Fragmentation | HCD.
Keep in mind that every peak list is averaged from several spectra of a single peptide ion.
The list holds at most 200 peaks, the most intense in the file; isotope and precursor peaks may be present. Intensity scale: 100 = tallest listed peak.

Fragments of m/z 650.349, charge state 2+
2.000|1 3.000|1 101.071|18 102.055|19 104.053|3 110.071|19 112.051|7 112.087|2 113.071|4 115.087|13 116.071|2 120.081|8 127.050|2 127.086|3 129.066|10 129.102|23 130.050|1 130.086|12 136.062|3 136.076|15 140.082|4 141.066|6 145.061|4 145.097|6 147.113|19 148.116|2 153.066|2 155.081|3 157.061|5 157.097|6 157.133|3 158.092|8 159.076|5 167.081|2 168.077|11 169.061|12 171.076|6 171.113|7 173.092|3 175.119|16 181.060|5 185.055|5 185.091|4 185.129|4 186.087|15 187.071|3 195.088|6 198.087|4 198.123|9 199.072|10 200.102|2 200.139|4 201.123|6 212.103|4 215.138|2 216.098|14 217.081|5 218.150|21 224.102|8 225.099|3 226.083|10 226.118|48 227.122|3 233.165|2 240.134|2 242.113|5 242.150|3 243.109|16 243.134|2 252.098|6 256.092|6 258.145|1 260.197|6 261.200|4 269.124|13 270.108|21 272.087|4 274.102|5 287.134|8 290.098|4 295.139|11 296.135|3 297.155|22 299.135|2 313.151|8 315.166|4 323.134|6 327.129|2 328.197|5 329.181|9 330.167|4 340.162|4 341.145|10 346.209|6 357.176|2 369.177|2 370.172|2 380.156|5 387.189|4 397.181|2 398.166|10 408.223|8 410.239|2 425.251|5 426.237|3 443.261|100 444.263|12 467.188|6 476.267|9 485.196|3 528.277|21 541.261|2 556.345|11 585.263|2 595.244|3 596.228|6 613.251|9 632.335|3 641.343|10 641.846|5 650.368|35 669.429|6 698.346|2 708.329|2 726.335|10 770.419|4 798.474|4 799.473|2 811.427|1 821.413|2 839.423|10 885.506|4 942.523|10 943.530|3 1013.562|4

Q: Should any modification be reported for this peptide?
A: None.

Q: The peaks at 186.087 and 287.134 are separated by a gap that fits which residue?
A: Gap of 101.047 observed, consistent with residue mass 101.048 for threonine (T).

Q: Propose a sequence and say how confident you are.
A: QGTAGSELLPQAK (0.99)

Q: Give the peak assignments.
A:
* 101.071 = a1
* 102.055 = Imm-E
* 127.050 = internal GS-H2O
* 129.066 = internal AG
* 129.102 = y1-H2O
* 130.086 = y1-NH3
* 141.066 = internal GT-H2O
* 145.061 = internal GS
* 145.097 = internal TA-CO
* 147.113 = y1
* 148.116 = y1 isotope
* 155.081 = internal TA-H2O
* 158.092 = a2
* 159.076 = internal GT
* 168.077 = b2-H2O
* 169.061 = b2-NH3
* 173.092 = internal TA
* 186.087 = b2
* 198.087 = internal AGS-H2O
* 198.123 = internal PQ-CO
* 199.072 = internal SE-H2O
* 200.102 = internal QA
* 200.139 = y2-H2O
* 201.123 = y2-NH3
* 215.138 = internal EL-CO
* 216.098 = internal AGS
* 217.081 = internal SE
* 218.150 = y2
* 226.118 = internal PQ
* 227.122 = internal PQ isotope
* 243.134 = internal EL
* 256.092 = internal GSE-H2O
* 269.124 = b3-H2O
* 270.108 = b3-NH3
* 274.102 = internal GSE
* 287.134 = b3
* 297.155 = internal PQA
* 328.197 = y3-H2O
* 329.181 = y3-NH3
* 330.167 = internal SEL
* 340.162 = b4-H2O
* 341.145 = b4-NH3
* 346.209 = y3
* 387.189 = internal GSEL
* 397.181 = b5-H2O
* 398.166 = b5-NH3
* 410.239 = internal LPQA
* 425.251 = y4-H2O
* 426.237 = y4-NH3
* 443.261 = y4
* 444.263 = y4 isotope
* 485.196 = b6-NH3
* 556.345 = y5
* 613.251 = b7-H2O
* 641.343 = prec-H2O(2+)
* 641.846 = prec-H2O(2+) isotope
* 669.429 = y6
* 726.335 = b8-H2O
* 798.474 = y7
* 799.473 = y7 isotope
* 839.423 = b9-H2O
* 885.506 = y8
* 942.523 = y9
* 943.530 = y9 isotope
* 1013.562 = y10